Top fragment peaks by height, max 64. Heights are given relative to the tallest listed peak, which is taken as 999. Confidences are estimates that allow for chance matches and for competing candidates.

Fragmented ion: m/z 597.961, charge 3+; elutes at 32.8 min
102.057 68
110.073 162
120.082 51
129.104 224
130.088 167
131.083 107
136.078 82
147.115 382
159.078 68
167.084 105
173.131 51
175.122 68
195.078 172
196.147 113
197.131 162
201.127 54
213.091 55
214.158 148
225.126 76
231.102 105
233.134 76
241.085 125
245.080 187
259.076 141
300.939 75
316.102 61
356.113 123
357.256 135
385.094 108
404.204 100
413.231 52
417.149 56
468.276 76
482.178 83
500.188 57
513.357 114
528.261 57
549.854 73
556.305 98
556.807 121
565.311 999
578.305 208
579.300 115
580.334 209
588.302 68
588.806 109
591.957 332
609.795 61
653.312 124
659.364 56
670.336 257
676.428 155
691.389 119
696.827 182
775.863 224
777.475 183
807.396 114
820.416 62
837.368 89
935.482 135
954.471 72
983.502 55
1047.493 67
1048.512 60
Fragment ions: {"102.057": "E immonium", "110.073": "H immonium", "120.082": "F immonium", "136.078": "Y immonium", "175.122": "y1", "214.158": "a2", "225.126": "b2-NH3", "404.204": "y7(2+)", "413.231": "y3", "528.261": "y9(2+)", "591.957": "parent-H2O(3+)", "609.795": "y10(2+)", "653.312": "y11(2+)", "670.336": "y6", "696.827": "y12(2+)", "775.863": "y14(2+)", "807.396": "y7", "954.471": "y8"}
Best match: QLGTSSYTFHGAEHTR - firm
Elemental formula: C77H114N24O26; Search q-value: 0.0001; Protein match: HD domain-containing protein (RAK27_09530, A0AAW9K3Y3); Residues: 49-64; Order taken from the database: Q1-L2, G3-T4, G11-E13, H14-T15

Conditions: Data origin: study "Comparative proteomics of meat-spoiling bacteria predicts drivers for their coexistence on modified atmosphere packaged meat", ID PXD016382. Conditions of this sample: material: bacterial cells; medium: meat simulation medium; time: exponential growth phase. Peptides were produced with trypsin as the protease. Spectra from Q Exactive HF-X, fragmentation method HCD.